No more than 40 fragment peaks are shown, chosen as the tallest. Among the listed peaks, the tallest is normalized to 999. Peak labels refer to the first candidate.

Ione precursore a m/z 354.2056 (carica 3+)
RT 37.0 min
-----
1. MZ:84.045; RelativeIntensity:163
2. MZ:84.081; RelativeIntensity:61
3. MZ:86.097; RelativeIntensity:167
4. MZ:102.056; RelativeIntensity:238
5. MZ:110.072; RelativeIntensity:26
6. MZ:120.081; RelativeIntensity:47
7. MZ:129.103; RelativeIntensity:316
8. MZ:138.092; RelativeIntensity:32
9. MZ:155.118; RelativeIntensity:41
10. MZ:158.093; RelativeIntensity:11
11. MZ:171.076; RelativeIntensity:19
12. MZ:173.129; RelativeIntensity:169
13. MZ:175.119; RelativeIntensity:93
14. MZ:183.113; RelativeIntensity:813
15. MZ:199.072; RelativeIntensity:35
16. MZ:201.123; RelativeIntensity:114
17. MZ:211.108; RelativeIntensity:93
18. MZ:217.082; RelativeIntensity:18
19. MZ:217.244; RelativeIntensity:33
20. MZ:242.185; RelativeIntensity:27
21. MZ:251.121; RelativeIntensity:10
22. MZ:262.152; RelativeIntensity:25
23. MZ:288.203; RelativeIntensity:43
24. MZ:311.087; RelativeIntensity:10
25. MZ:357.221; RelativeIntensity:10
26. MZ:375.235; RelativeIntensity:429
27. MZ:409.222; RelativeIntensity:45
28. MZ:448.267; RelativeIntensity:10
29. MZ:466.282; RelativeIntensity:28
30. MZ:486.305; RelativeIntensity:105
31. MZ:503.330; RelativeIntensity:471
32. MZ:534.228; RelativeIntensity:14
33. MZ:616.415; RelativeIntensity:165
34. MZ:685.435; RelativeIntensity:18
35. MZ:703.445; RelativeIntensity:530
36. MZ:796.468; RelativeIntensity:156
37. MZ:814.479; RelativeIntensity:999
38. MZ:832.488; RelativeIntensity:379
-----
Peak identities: 175.119 [y1], 288.203 [y2], 375.235 [y3], 503.330 [y4], 616.415 [y5], 703.445 [y6], 832.488 [y7], 466.282 [y8^2], 158.093 [y1-17], 357.221 [y3-18], 486.305 [y4-17], 685.435 [y6-18], 814.479 [y7-18], 211.108 [b2-18], 102.056 [a1], 201.123 [a2], 199.072 [internal ES-18], 217.082 [internal ES], 242.185 [internal LK], 84.045 [imm(E-18)], 84.081 [imm(K-17)], 86.097 [imm(L/I)]
Matches:
1) EVESLKSIR (very high, 99%)
Mods: none | Elemental formula: C45H81N13O16 | Theoretical neutral mass: 1059.5924 Da | Precursor mass error: +2.4 ppm | Intensity explained: 70% | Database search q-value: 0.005

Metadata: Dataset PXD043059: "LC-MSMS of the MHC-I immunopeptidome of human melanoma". Taxon: Homo sapiens. Proteolytic digestion was not part of the sample preparation. The mass spectrometer was orbitrap.